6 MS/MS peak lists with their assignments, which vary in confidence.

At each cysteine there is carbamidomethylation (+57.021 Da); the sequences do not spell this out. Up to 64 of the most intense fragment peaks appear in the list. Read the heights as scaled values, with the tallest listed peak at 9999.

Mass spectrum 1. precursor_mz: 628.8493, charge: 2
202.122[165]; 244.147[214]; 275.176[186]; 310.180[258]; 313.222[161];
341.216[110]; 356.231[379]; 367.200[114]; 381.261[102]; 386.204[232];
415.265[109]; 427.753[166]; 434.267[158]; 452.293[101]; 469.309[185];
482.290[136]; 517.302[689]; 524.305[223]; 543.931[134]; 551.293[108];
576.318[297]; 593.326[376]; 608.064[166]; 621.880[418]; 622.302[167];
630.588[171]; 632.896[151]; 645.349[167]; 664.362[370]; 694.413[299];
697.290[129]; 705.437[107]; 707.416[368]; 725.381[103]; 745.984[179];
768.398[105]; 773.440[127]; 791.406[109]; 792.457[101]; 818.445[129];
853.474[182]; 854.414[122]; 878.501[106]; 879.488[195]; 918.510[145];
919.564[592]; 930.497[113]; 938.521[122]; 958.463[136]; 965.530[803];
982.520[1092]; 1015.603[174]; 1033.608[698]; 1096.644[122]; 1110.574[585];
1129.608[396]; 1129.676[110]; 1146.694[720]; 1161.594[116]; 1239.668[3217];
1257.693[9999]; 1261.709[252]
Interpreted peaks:
| m/z | ion |
|---|---|
| 386.20 | y3-18 |
| 593.33 | b4 |
| 664.36 | y5 |
| 792.46 | y6 |
| 853.47 | b6 |
| 879.49 | y7 |
| 982.52 | b7 |
| 1110.57 | b8 |
First choice: K[+86.0368]YSKIFEQK
Assignment confidence: 30%
Lower-ranked matches: KYSK[+86.0368]IFEQK (confidence 10%)
The fragments leave the site open.

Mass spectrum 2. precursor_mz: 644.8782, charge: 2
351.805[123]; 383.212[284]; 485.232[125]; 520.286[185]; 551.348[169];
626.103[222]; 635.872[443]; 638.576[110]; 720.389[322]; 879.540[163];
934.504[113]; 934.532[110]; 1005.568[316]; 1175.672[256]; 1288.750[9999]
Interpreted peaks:
| m/z | ion |
|---|---|
| 383.21 | y3 |
| 520.29 | y4 |
| 551.35 | b5-18 |
| 635.87 | parent-18(2+) |
| 720.39 | y6 |
| 934.53 | y7 |
| 1005.57 | y8 |
| 1175.67 | y10 |
| 1288.75 | parent |
First choice: LGLAK[+86.0368]SIHHAR
Assignment confidence: 40%

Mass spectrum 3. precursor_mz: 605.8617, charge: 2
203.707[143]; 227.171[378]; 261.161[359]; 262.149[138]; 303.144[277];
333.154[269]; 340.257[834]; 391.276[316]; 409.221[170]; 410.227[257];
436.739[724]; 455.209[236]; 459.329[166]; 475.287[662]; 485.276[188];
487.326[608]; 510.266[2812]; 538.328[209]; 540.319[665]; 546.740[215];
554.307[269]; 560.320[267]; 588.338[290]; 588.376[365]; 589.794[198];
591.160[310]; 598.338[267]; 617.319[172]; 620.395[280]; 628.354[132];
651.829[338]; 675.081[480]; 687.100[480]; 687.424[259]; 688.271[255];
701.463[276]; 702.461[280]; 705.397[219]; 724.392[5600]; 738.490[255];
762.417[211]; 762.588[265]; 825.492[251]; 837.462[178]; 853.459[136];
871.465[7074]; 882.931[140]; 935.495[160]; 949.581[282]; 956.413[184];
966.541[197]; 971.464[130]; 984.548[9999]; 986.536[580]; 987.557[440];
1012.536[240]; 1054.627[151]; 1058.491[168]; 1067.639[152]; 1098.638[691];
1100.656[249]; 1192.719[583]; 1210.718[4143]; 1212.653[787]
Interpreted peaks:
| m/z | ion |
|---|---|
| 261.16 | int. LF |
| 262.15 | y2 |
| 340.26 | b3 |
| 409.22 | y3 |
| 459.33 | a4 |
| 475.29 | b7(2+) |
| 487.33 | b4 |
| 510.27 | y4 |
| 540.32 | y8-18(2+) |
| 588.38 | int. LLFK[+86.0368] |
| 701.46 | b5 |
| 724.39 | y5 |
| 853.46 | y6-18 |
| 871.47 | y6 |
| 949.58 | b7 |
| 966.54 | y7-18 |
| 984.55 | y7 |
| 1210.72 | parent |
First choice: LLLFK[+86.0368]TFSR
Assignment confidence: 90%
Monoisotopic mass: 1209.7121 Da; Order taken from the database: S8-R9

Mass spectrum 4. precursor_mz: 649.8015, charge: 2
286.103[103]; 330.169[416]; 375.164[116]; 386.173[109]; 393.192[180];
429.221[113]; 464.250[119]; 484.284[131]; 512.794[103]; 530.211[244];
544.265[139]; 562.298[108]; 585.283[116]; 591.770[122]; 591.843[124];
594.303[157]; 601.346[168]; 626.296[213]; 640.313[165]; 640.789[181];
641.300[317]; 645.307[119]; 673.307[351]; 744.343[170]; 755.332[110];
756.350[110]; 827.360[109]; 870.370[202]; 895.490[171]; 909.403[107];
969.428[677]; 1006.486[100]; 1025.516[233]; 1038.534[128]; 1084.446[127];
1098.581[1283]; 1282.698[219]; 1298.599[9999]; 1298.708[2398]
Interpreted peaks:
| m/z | ion |
|---|---|
| 330.17 | b2 |
| 375.16 | y3-17 |
| 544.27 | b4 |
| 626.30 | y5 |
| 640.79 | parent-18(2+) |
| 645.31 | a5 |
| 673.31 | b5 |
| 744.34 | b6 |
| 755.33 | y6 |
| 870.37 | y7 |
| 969.43 | y8 |
| 1084.45 | y9 |
| 1298.60 | parent |
First choice: K[+86.0368]DVDEAYMNK
Assignment confidence: 40%

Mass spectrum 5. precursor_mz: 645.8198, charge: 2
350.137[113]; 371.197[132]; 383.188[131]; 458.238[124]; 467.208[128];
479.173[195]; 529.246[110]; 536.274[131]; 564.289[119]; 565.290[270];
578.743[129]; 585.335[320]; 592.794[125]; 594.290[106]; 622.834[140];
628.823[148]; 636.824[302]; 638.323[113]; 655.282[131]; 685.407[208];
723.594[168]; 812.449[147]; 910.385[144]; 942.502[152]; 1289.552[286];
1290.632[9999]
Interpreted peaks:
| m/z | ion |
|---|---|
| 350.14 | b3 |
| 371.20 | y3 |
| 479.17 | b4 |
| 564.29 | y9(2+) |
| 585.34 | y4 |
| 636.82 | parent-18(2+) |
| 812.45 | y6 |
| 1290.63 | parent |
First choice: YGEEQVK[+86.0368]SHK
Assignment confidence: 35%

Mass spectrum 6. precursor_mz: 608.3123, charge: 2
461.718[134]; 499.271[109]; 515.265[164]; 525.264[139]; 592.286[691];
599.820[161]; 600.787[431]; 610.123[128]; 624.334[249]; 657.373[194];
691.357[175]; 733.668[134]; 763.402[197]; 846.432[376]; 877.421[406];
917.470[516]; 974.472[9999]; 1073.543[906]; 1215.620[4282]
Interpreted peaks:
| m/z | ion |
|---|---|
| 525.26 | b6 |
| 592.29 | y4 |
| 624.33 | b7 |
| 691.36 | y5 |
| 877.42 | y7 |
| 974.47 | y8 |
| 1073.54 | y9 |
| 1215.62 | parent |
First choice: AAVPDAVGK[+72.0211]CR
Assignment confidence: 90%
Monoisotopic mass: 1214.6078 Da; Order taken from the database: D5-A6, G8-R11

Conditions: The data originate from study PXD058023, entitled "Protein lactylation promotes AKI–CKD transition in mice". Sampled organism(s): Mus musculus. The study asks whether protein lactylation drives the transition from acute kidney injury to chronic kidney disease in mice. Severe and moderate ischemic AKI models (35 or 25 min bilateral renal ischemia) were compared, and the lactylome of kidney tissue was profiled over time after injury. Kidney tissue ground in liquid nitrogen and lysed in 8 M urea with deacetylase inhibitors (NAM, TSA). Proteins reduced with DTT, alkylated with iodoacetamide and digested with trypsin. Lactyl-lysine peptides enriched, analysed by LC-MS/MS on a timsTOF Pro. Enzyme used for proteolysis: trypsin. The mass spectrometer was timsTOF Pro. Peaks come from MaxQuant's processed lists, in which most multiply charged fragments are given as 1+.